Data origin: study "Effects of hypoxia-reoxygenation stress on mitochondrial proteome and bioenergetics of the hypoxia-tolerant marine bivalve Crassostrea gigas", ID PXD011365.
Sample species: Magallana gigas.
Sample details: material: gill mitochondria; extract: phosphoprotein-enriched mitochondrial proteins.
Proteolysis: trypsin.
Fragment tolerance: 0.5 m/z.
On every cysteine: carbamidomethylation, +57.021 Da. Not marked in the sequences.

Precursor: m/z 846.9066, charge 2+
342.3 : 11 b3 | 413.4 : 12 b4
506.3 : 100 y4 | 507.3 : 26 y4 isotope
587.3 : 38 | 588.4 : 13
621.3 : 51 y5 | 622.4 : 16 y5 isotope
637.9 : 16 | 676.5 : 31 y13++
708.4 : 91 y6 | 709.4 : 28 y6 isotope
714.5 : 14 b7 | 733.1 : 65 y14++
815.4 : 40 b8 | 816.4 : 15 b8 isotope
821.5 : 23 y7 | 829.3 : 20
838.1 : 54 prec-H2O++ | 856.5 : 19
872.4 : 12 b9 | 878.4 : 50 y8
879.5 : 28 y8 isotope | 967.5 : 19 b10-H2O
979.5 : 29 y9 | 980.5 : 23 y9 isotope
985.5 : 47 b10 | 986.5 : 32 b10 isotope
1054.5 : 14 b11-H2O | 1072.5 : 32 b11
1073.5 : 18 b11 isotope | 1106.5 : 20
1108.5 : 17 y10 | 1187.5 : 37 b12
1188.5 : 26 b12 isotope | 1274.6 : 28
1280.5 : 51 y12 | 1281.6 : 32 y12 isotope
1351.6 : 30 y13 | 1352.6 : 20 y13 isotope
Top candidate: DLLAGDETGLSDPYAR [0.99]
Modified residues: none
Molecular formula: C72H113N19O28
Calculated mass: 1691.8002 Da
Error: -0.9 ppm
Backbone bonds with an ion: 10 of 15
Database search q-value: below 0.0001
Order not fixed by the main ion series: D1-L2, G5-D6, P13-R16